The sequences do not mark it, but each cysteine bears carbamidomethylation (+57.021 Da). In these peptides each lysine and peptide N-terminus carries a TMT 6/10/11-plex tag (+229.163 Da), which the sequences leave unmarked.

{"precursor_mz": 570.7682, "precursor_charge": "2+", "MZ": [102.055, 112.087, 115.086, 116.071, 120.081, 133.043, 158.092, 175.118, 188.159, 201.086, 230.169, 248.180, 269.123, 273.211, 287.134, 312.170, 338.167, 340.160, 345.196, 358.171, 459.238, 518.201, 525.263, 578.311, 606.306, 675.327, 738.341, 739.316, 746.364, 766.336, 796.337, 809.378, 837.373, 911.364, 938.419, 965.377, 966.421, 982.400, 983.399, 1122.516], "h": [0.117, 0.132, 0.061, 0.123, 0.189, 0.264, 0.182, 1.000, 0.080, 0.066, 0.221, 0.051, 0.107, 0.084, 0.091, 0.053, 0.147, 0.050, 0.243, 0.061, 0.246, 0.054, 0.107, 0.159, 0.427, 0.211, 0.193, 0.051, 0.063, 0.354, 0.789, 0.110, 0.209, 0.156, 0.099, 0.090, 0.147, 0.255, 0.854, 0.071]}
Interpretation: DGGFCAER
Estimated probability: 99%
Alternatives: nothing close
Error: -1.2 ppm; Intensity explained: 68%; Bonds covered: 7 of 7; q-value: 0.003; Source protein: Chitin-binding type-2 domain-containing protein (NEMVEDRAFT_v1g180912, A7RQV4); Location: 162-169; Organism: Nematostella vectensis; Observed mass: 1139.522 Da; Order taken from the database: none
Fragment assignments:
m/z 102.06: imm. E
m/z 112.09: imm. R-NH3
m/z 120.08: imm. F
m/z 133.04: imm. C(cam)
m/z 158.09: y1-NH3
m/z 175.12: y1
m/z 201.09: int. AE
m/z 230.17: intact tag
m/z 287.13: y2-NH3
m/z 345.20: b1
m/z 358.17: y3-NH3
m/z 459.24: b3
m/z 518.20: y4-NH3
m/z 578.31: a4
m/z 606.31: b4
m/z 738.34: a5
m/z 739.32: y6
m/z 766.34: b5
m/z 796.34: y7
m/z 809.38: a6
m/z 837.37: b6
m/z 938.42: a7
m/z 966.42: b7

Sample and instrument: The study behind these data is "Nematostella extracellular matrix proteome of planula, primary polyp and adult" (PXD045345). The sample is from Nematostella vectensis. Sample conditions: material: decellularized mesoglea (extracellular matrix). The protease here was trypsin. The mass spectrometer was Q Exactive.